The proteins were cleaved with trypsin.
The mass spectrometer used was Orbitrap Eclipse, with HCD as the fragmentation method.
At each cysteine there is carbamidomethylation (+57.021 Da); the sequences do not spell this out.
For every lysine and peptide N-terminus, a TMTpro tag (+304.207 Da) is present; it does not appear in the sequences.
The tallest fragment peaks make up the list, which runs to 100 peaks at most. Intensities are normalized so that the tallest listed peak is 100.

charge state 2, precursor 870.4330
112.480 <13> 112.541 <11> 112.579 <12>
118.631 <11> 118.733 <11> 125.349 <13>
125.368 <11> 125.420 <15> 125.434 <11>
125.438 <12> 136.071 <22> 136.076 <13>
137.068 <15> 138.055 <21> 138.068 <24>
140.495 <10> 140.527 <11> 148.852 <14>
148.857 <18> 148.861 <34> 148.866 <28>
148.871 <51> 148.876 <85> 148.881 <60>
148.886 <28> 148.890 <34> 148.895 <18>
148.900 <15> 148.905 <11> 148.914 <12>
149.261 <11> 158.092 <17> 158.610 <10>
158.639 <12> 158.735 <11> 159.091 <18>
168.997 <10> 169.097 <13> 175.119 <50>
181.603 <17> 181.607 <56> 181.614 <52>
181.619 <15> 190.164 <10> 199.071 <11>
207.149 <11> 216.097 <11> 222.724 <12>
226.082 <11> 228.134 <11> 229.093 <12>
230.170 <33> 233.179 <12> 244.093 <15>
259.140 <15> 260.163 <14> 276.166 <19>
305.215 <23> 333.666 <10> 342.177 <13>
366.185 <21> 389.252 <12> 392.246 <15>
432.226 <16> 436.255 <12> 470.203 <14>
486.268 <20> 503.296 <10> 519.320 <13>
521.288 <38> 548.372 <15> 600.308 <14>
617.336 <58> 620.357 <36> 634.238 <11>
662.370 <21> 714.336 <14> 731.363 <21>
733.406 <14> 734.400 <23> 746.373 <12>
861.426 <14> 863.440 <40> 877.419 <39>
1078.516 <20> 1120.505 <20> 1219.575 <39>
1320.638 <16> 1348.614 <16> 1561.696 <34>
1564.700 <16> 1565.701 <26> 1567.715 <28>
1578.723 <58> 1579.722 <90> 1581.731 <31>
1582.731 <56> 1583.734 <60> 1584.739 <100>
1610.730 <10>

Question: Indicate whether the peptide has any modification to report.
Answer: None.

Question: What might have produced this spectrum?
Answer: SEVNEMENNLTR
ID confidence: 0.99
Other possibilities: none close

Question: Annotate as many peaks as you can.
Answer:
y1-NH3: 158.092
y1: 175.119
y2-NH3: 259.140
y2: 276.166
intact tag: 305.215
internal NNL: 342.177
y3: 389.252
b1: 392.246
y4-NH3: 486.268
y4: 503.296
b2: 521.288
y5-NH3: 600.308
y5: 617.336
b3: 620.357
b4: 734.400
y6: 746.373
prec-H2O++: 861.426
b5: 863.440
y7: 877.419
y9: 1120.505
y10: 1219.575
y11: 1348.614

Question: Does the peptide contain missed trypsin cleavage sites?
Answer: No site was missed.

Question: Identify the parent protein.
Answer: TGF-beta-activated kinase 1 and MAP3K7-binding protein 2 (TAB2, Q9NYJ8), residues 563 to 574.

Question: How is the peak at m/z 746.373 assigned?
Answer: m/z 746.373 is due to y6, that is, the last 6 residues (ENNLTR), charge 1+.